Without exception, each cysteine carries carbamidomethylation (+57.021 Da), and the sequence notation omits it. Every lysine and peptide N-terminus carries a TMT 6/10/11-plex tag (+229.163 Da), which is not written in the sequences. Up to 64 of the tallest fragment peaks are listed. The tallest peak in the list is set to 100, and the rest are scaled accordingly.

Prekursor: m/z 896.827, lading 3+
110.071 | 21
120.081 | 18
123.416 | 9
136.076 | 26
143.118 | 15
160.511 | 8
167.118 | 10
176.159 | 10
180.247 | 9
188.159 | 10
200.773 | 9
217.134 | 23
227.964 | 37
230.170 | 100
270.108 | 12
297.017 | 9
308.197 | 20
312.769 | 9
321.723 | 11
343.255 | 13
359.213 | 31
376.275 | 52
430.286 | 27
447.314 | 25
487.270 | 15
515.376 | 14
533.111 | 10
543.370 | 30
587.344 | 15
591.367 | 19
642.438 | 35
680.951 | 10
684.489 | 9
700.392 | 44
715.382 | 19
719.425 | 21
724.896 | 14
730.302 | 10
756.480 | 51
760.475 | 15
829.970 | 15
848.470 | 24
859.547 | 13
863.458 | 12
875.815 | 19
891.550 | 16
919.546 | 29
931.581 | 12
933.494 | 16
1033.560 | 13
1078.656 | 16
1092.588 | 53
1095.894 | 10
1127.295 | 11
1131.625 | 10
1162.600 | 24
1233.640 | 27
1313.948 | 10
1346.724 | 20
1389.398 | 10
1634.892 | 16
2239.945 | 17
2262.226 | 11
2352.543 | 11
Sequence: ISLVNYPDGTPPIPFEQQSK
Probability correct: 99%
Runners-up: none
Chemical formula: C118[13C]8H196N26[15N]2O36
Source protein: Anastral spindle 1, isoform A (ana1, Q9VC64)
Location: 1683-1702
Measured neutral mass: 2687.459 Da
Stretches of unproven order: P7-D8, G9-T10, P11-I13, P14-F15, Q18-S19
Fragment annotation: imm(F) (120.081); imm(Y) (136.076); intact tag (230.170); int(PDG) (270.108); int(PPI) (308.197); b1 (343.255); y1 (376.275); b2 (430.286); a3 (515.376); b3 (543.370); y3 (591.367); b4 (642.438); y10^2 (700.392); y4 (719.425); b5 (756.480); y5 (848.470); a6 (891.550); b6 (919.546); y7 (1092.588); b8 (1131.625)

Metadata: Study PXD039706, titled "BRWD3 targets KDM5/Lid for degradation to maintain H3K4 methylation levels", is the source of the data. The sample originates from Drosophila melanogaster. Digestion: trypsin. The fragmentation method was HCD, and the measurements were made on Orbitrap Fusion.